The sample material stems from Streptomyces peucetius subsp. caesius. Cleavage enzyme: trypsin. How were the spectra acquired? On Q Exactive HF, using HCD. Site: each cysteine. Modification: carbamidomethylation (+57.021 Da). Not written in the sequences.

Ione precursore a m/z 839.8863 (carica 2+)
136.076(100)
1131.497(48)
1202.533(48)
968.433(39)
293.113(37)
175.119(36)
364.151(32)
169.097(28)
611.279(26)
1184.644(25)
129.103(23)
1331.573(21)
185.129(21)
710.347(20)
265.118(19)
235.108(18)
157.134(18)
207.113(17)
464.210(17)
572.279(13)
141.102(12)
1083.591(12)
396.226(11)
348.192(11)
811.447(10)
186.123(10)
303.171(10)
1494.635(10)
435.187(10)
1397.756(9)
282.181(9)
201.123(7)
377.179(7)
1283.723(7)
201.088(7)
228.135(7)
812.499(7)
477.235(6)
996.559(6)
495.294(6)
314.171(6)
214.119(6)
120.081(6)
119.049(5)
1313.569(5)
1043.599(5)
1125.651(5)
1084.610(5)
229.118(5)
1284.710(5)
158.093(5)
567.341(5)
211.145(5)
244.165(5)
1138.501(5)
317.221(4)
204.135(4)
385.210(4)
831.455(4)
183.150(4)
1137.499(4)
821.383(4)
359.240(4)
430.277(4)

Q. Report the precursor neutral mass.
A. Neutral mass = 2 × (m/z − 1.00728) = 1677.758 Da.

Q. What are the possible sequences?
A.
  LAYEAYEEVFSSDR	very high, 99%

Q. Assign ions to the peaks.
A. 120.081 -> imm. F, 136.076 -> imm. Y, 157.134 -> a2, 158.093 -> y1-17, 175.119 -> y1, 185.129 -> b2, 201.088 -> internal EA, 201.123 -> internal EV-28, 207.113 -> internal AY-28, 229.118 -> internal EV, 235.108 -> internal AY, 265.118 -> internal YE-28, 293.113 -> internal YE, 348.192 -> b3, 364.151 -> internal AYE, 377.179 -> y3, 435.187 -> internal AYEA, 464.210 -> y4, 477.235 -> b4, 611.279 -> y5, 710.347 -> y6, 821.383 -> y7-18, 968.433 -> y8, 1131.497 -> y9, 1202.533 -> y10, 1313.569 -> y11-18, 1331.573 -> y11, 1494.635 -> y12

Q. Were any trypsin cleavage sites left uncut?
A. None were missed.

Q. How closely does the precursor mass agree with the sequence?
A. Taking 839.8834 as the calculated m/z, the error equals +3.5 ppm.